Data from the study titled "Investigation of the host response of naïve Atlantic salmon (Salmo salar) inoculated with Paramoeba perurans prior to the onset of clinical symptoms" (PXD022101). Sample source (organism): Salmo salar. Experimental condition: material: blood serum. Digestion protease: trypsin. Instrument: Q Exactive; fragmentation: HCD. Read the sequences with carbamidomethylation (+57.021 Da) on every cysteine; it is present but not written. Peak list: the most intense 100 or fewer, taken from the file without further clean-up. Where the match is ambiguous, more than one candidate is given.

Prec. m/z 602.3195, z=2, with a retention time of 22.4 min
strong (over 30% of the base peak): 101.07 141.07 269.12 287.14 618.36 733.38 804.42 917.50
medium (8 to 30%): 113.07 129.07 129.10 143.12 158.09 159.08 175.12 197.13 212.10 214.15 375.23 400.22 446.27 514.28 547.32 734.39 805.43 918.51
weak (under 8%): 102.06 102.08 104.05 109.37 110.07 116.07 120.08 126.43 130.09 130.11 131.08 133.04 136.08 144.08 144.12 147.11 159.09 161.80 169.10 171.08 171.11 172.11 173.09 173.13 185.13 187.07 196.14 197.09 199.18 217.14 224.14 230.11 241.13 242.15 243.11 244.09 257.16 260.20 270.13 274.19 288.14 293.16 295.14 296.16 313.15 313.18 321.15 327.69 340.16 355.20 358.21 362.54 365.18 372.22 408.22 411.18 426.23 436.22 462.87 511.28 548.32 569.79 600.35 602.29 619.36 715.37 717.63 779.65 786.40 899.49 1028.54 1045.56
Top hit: GTQLADATATVR
How sure: 99%
Share of listed intensity explained: 77%
Bond coverage: 10 of 11
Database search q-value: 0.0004
Measured neutral mass: 1202.624 Da
Residues whose order the peaks leave open: G1-T2
Fragment ions:
Q immonium 101.07
Q immonium M+1 102.08
a2 131.08
b2-H2O 141.07
y1-NH3 158.09
b2 159.08
int. AT 173.09
y1 175.12
int. LA 185.13
int. AD 187.07
int. TQ-H2O 212.10
int. QL-CO 214.15
int. TQ 230.11
int. QL 242.15
y2-NH3 257.16
b3-H2O 269.12
b3-H2O M+1 270.13
y2 274.19
b3 287.14
b3 M+1 288.14
int. QLA 313.18
y3-NH3 358.21
a4 372.22
y3 375.23
b4 400.22
y4 446.27
y10-H2O++ 514.28
y5 547.32
y5 M+1 548.32
y6-H2O 600.35
y6 618.36
y6 M+1 619.36
y7 733.38
y7 M+1 734.39
y8-H2O 786.40
y8 804.42
y8 M+1 805.43
y9-H2O 899.49
y9 917.50
y9 M+1 918.51
y10-NH3 1028.54
y10 1045.56